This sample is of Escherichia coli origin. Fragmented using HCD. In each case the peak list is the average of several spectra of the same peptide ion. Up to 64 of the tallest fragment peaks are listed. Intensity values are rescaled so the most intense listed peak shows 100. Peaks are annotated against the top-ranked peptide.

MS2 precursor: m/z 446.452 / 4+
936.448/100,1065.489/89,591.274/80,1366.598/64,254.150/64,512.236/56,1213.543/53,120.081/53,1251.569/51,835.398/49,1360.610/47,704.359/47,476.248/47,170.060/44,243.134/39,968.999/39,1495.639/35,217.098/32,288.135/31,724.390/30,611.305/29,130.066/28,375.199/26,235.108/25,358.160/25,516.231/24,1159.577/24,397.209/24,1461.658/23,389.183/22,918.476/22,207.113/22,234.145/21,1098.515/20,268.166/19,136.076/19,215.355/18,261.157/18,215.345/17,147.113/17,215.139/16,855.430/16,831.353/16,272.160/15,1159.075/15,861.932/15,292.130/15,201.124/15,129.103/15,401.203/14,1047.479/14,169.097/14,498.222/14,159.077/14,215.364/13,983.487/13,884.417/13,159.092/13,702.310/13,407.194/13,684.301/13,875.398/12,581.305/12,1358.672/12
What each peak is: y1+ +K at 147.11, y2+ +N at 261.16, y3+ +N at 375.20, y4+ +T at 476.25, y5+ +D at 591.27, y6+ +I at 704.36, y7+ +M at 835.40, y8+ +T at 936.45, y9+ +E at 1065.49, b2+ +AS at 159.08, b3+ +I at 272.16, b4+ +E at 401.20, b5+ +D at 516.23, y1-H2O+ at 129.10, y9-H2O+ at 1047.48, b3-H2O+ at 254.15, b5-H2O+ at 498.22, int(IED) at 358.16, immonium W at 159.09
Putative peptide: ASIEDW[Oxidation]ETMIDTNNK
Probability correct: 50%
Also possible: ASIEDWETM[Oxidation]IDTNNK 50%